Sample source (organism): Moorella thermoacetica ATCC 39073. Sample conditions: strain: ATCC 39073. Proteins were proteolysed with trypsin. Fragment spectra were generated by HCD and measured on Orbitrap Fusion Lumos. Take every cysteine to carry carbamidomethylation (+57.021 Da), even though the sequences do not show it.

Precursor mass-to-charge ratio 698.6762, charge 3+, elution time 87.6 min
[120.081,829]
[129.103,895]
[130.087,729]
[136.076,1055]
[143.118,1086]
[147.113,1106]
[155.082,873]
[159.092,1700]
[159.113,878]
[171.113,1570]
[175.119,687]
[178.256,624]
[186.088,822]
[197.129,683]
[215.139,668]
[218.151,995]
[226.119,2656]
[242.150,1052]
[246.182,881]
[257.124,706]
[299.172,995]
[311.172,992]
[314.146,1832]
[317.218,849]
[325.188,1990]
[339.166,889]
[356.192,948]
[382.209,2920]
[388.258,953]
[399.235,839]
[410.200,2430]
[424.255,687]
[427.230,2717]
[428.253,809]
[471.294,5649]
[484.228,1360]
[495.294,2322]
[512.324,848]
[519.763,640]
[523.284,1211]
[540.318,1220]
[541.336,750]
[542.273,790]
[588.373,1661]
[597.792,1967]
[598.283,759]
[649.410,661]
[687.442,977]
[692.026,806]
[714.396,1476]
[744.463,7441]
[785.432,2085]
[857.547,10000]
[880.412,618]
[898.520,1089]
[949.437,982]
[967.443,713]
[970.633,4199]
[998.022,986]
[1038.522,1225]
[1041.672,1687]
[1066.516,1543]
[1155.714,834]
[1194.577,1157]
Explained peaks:
120.08: immonium F
136.08: immonium Y
175.12: y1
484.23: b8++
649.41: y5
949.44: b8-H2O
967.44: b8
Likeliest peptide: YRPGMAQYDEYAFLTLR
P(correct): 0.30